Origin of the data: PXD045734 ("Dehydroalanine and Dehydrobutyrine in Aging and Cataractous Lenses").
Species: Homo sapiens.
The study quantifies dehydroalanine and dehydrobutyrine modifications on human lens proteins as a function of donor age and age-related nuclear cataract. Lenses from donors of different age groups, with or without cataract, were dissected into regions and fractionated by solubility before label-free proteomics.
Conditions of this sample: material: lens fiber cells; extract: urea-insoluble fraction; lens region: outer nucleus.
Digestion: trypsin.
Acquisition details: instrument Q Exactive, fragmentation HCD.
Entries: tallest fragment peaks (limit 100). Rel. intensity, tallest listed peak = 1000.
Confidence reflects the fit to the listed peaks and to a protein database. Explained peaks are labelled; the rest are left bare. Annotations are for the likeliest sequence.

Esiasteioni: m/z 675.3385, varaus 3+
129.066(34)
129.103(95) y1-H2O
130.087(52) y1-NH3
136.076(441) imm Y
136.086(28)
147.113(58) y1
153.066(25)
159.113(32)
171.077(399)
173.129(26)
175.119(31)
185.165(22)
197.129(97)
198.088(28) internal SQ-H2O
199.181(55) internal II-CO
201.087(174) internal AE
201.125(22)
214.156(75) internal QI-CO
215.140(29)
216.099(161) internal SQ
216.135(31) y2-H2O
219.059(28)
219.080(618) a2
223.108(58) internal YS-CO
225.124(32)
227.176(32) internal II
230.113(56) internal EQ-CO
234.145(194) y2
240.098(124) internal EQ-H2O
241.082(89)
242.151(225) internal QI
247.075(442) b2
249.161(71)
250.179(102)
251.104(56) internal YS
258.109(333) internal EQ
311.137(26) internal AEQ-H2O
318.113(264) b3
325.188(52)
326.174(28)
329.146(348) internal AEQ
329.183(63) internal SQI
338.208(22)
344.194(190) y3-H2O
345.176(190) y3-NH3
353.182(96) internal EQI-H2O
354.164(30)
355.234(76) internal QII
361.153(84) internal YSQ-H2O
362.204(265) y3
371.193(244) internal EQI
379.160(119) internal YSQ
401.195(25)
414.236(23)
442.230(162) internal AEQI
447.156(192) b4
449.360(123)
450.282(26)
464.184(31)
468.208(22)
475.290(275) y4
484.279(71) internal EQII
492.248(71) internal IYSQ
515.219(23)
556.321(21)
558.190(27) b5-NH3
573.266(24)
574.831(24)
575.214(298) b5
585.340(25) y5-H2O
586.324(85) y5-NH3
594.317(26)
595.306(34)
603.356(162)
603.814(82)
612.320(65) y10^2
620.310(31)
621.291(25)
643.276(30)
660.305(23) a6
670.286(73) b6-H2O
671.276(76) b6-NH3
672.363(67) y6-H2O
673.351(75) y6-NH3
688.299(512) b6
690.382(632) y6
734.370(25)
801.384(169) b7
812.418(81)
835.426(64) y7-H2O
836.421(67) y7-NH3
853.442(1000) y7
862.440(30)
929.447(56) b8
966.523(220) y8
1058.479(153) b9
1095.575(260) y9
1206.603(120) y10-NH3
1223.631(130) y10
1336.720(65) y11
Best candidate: N(+0.98)MAEQIIQEIYSQIQSK
Probability correct: 99%
Also possible: none
Calculated mass: 2022.9932 Da; Precursor mass error: +0.2 ppm; Cleavages seen: 14 of 16; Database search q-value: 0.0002; Source protein: Transketolase (TKT, P29401); Protein positions: 265-281; Order not shown by the fragments: N1-M2, S12-Q13